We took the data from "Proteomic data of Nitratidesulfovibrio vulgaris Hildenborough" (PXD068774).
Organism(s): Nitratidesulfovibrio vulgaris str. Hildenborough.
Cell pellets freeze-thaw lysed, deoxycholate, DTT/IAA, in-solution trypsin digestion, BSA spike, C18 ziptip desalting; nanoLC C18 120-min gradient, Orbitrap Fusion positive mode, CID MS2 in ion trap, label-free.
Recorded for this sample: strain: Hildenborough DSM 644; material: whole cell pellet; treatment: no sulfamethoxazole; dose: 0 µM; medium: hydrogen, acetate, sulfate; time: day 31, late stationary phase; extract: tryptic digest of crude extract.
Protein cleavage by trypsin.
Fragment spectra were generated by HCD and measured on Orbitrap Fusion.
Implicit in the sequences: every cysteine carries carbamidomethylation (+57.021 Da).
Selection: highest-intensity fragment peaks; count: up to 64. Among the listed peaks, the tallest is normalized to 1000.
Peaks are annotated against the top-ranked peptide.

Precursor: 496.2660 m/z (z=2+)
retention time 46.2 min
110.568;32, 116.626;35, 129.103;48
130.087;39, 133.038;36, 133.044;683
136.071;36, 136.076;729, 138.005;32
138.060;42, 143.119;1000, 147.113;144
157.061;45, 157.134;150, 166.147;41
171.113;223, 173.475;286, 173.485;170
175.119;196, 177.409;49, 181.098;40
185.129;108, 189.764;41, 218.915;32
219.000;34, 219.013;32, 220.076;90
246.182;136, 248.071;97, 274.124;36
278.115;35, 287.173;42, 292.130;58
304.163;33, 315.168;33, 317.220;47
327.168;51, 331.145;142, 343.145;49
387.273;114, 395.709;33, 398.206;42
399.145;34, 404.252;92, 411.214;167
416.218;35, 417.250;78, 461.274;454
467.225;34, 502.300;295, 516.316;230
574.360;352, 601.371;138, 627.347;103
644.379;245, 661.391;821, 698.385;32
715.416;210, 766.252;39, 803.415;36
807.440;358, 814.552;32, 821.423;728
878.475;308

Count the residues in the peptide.
Peptide length = 10 residues.

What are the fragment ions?
y1	147.11
y2	246.18
y3	317.22
y4	404.25
y5	461.27
y6	574.36
y7	661.39
y8	821.42
y8 2+	411.21
b2	171.11
b3	331.15
y1-H2O	129.10
y1-NH3	130.09
y8-H2O	803.42
a2	143.12
int CS-CO	220.08
int CS	248.07
int LC	274.12
int GSAV	315.17
immonium C(cam)	133.04

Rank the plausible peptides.
GLCSLGSAVK
How sure: 99%
Looks chimeric with: LAYQVLER/2 at m/z 496.28, with y1 175.12, b2 185.13, y2 304.16, y3 417.25, y4 516.32, y5 644.38, y6 807.44, y7 878.48